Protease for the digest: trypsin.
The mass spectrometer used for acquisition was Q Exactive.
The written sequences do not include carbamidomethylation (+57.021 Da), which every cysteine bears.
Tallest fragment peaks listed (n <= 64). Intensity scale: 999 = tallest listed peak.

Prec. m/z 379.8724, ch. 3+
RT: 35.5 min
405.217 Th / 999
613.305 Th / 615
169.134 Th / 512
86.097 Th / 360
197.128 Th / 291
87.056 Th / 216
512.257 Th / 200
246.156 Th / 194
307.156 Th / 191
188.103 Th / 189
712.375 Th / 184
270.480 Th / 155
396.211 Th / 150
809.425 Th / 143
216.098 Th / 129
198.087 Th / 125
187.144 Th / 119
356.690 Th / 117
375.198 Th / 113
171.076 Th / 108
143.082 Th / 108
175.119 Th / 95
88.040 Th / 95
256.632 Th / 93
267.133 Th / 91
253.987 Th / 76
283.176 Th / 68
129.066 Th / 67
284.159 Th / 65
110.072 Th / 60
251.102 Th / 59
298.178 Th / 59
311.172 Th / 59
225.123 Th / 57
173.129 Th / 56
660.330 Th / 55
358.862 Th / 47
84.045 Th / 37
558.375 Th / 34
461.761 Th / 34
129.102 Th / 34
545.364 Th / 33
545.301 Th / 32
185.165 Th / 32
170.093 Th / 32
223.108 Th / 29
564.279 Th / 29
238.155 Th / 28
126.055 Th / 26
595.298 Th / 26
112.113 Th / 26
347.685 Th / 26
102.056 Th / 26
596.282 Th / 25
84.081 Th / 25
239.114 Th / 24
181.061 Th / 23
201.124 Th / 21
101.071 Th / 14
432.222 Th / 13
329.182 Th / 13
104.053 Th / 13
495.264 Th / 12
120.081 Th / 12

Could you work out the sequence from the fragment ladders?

The neutral mass is 1136.595 Da for the 3+ precursor at m/z 379.8724.

y ladder, starting at 19.018 for water plus a proton, read from the C-terminus:
y1 175.119: +156.101 = R
y2 246.156: +71.037 = A
y3 375.198: +129.042 = E
y4 512.257: +137.059 = H
y5 613.305: +101.048 = T
y6 712.375: +99.070 = V
y7 809.425: +97.050 = P
From the last y ion to the intact peptide (MH+): 328.18 = a gap that this step does not resolve

Series: b; read from: N-terminus; start: a proton (1.007):
b2 216.098: +215.091 = a gap (could be N + T, or Q + S, in either order)
b3 329.182: +113.084 = L/I

Reading, N- to C-terminus: <gap 215.091>LPVTHEAR (unresolved stretches are given as masses). L is written for L/I.

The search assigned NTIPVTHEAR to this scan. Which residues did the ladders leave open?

The gap of 215.091 is NT, calculated 215.091.
Total: 1136.594 Da calculated, 1136.595 Da from the precursor.

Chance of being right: 0.99
Fragment ions:
mz,ion
84.045,immonium E-H2O
86.097,immonium L/I
87.056,a1
102.056,immonium E
110.072,immonium H
169.134,internal PV-CO
173.129,internal VT-CO
175.119,y1
188.103,y3(2+)
197.128,internal PV
198.087,b2-H2O
201.124,internal VT
216.098,b2
239.114,internal TH
246.156,y2
256.632,y4(2+)
270.480,y7(3+)
298.178,internal PVT
307.156,y5(2+)
311.172,b3-H2O
329.182,b3
347.685,y6-H2O(2+)
356.690,y6(2+)
375.198,y3
396.211,y7-H2O(2+)
405.217,y7(2+)
461.761,y8(2+)
512.257,y4
564.279,internal PVTHE
595.298,y5-H2O
596.282,y5-NH3
613.305,y5
712.375,y6
809.425,y7